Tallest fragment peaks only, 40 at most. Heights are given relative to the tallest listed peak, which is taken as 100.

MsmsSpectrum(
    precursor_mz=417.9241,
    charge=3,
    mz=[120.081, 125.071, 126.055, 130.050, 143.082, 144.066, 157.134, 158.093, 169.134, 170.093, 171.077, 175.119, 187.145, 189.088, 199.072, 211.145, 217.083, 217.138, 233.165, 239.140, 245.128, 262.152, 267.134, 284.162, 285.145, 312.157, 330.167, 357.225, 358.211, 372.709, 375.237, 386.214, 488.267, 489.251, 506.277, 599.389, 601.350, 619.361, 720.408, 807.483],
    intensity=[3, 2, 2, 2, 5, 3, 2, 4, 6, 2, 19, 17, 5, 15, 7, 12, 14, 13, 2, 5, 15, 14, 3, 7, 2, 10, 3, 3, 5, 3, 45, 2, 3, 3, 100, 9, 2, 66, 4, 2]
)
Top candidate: LAFIAHPK(+57.02)LGK (prob. 35%)
Observed mass: 1250.750 Da
Identified fragments: 599.389 = y5, 807.483 = y7, 157.134 = a2, 120.081 = imm(F)

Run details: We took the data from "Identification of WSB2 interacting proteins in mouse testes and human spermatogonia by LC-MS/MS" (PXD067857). Species listed for the study: Homo sapiens and Mus musculus. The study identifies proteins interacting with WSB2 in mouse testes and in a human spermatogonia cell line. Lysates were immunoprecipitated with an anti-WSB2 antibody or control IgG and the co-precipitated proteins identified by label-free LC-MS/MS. Conditions of this sample: material: testis lysate; treatment: anti-WSB2 pull-down. Digest: trypsin. Instrument = Orbitrap Fusion Lumos. Fragments with a clear isotope pattern were recalculated as singly charged ions.